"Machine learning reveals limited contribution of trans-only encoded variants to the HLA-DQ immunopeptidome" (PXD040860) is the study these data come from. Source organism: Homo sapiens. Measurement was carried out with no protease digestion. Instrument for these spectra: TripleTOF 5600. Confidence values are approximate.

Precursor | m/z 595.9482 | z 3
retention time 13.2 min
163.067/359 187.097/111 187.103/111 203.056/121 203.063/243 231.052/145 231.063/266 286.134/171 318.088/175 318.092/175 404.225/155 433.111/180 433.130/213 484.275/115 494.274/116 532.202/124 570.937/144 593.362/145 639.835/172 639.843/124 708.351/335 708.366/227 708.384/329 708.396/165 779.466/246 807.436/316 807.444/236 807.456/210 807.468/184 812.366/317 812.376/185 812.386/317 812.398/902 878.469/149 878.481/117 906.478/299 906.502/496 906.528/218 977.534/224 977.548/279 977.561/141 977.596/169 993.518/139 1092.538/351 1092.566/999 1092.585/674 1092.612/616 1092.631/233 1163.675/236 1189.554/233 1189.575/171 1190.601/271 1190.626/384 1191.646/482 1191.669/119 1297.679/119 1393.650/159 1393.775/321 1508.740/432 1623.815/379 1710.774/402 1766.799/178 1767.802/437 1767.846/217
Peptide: VDKDHLVVADVSDDDSG
Conf.: firm, 99%
Also possible: nothing close
Precursor mass error: +9.1 ppm
Matched intensity: 30%
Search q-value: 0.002
Source protein: Neuronal cell adhesion molecule (NRCAM, Q92823)
Position in protein: 596-612
Species: Homo sapiens
Observed mass: 1784.823 Da
Stretches of unproven order: V1-L6
Fragment assignments: y2 at 163.067; a2 at 187.103; VAD internal at 286.134; SDD internal at 318.092; b7++ at 404.225; KDHL internal at 494.274; b12++ at 639.835; b6 at 708.366; b7 at 807.436; b15++ at 812.376; b8 at 906.502; b9 at 977.548; b10 at 1092.566; b11 at 1191.646; b14 at 1508.740; b16 at 1710.774